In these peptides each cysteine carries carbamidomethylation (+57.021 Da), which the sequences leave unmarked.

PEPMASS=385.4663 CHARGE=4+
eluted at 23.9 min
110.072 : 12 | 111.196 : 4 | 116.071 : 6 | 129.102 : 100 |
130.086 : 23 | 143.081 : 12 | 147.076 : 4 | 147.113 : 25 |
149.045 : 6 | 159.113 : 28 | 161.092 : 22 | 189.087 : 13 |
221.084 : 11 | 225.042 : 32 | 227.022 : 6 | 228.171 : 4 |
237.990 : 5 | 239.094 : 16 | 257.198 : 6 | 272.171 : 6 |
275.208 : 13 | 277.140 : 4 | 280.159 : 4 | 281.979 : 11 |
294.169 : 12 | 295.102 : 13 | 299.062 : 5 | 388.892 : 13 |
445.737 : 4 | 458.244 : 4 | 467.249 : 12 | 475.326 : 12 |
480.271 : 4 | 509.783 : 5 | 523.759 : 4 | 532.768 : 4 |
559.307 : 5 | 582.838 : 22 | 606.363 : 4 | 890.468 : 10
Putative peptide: TSSVHRPPAMTVKK
Match confidence: fairly confident
Modified residues: none
Error: -2.5 ppm
Explained intensity: 67%
Source protein: DNA polymerase delta subunit 3 (POLD3, Q15054)
Order taken from the database: T1-S2, S3-V4, H5-A9, T11-V12
Matched peaks: 110.072 (imm H), 129.102 (y1-H2O), 130.086 (y1-NH3), 147.113 (y1), 159.113 (y4+++), 161.092 (a2), 189.087 (b2), 228.171 (internal VK), 257.198 (y2-H2O), 275.208 (y2), 294.169 (internal HR), 388.892 (y10+++), 458.244 (b9-H2O++), 467.249 (b9++), 475.326 (y4), 480.271 (internal SVHR), 523.759 (b10-H2O++), 532.768 (b10++), 582.838 (y10++), 606.363 (y5)

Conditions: Derived from Homo sapiens. Peptides were generated by digestion with trypsin. The data were collected using HCD fragmentation.